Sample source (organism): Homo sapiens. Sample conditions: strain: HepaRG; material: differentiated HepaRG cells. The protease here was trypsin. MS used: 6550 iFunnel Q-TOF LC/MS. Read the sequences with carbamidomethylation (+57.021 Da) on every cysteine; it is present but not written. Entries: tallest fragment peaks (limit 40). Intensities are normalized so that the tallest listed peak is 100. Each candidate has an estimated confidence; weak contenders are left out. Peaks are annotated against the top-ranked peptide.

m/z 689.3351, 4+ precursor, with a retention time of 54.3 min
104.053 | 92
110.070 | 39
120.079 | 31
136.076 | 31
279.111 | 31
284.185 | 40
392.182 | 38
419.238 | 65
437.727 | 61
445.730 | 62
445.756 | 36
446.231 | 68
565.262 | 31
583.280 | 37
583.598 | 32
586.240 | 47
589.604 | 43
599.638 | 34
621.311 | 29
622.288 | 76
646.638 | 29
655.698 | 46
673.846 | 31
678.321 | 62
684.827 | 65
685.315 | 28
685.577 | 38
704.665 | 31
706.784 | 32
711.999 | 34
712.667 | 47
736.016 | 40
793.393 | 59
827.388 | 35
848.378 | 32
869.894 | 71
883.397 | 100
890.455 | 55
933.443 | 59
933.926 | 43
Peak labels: 419.238 y3 +PFR | 621.311 y5 +AM | 793.393 y7 +AT | 890.455 y8 +P | 445.730 y8++ | 883.397 b16++ | 869.894 y16-NH3++ | 684.827 p-H2O++++ | 104.053 immonium M | 110.070 immonium H | 120.079 immonium F | 446.231 y8++ isotope
ID: HSQDLAFLSMLNDIAAVPATAMPFR and a potassium ion in place of a proton (+37.956 Da), position not fixed by the fragments
Confidence: 0.40
Could also be: -